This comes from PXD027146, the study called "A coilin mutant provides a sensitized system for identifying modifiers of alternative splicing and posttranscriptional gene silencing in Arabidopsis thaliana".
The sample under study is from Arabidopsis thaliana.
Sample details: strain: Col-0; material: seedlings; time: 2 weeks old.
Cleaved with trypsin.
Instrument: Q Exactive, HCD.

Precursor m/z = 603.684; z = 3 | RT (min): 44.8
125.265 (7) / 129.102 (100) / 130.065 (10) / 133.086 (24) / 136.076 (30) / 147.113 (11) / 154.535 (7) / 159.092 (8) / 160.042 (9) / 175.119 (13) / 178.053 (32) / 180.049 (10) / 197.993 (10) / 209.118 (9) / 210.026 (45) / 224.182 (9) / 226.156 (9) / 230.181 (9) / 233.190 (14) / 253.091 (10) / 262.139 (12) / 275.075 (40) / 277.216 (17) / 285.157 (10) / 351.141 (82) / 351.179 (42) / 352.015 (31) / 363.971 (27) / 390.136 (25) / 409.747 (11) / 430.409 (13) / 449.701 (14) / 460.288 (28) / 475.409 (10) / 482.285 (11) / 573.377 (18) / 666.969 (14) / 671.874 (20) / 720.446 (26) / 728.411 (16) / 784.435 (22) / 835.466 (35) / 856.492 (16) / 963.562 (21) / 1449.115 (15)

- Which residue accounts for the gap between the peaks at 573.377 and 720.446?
  The gap equals 147.069 and corresponds to phenylalanine (F), which has a residue mass of 147.068.

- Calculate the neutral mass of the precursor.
  (m/z − 1.00728) × 3 = 1808.030 Da.

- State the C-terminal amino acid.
  R (arginine).

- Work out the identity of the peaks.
  175.119 y1 +R
460.288 y4 +LTA
573.377 y5 +L
720.446 y6 +F
835.466 y7 +D
963.562 y8 +K
482.285 y8++
671.874 y11++ +HEI
728.411 y12++ +I
856.492 y14++ +KQ
226.156 b2 +PK

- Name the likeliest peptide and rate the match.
  PKQIHEIKDFLLTAR (confidence 99%)